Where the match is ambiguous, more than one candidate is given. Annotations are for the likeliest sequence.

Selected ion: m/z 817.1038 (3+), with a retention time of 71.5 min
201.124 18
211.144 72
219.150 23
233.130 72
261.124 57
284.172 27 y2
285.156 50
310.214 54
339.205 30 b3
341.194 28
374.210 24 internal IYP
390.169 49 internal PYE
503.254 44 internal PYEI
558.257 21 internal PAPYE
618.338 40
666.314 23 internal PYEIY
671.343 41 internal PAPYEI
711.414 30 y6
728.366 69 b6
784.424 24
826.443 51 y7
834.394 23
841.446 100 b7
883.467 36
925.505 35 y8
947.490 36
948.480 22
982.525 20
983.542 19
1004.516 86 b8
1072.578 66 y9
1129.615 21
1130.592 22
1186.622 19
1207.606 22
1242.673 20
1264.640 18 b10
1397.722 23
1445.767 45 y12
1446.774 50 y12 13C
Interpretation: (+57.02)-IPAPYEIYPYLFVDSNILHK
Probability correct: 40%
Also possible: IPAPYE(+57.02)IYPYLFVDSNILHK (prob. 15%); something else (prob. 45%)
Localization is not certain.
Observed mass: 2448.290 Da

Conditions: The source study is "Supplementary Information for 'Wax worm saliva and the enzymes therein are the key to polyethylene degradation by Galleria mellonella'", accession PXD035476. Organism: Galleria mellonella. Conditions of this sample: material: saliva; time: larva; medium: beeswax. The protein sample was treated with trypsin for digestion. Measurements were performed with Q Exactive HF as the instrument.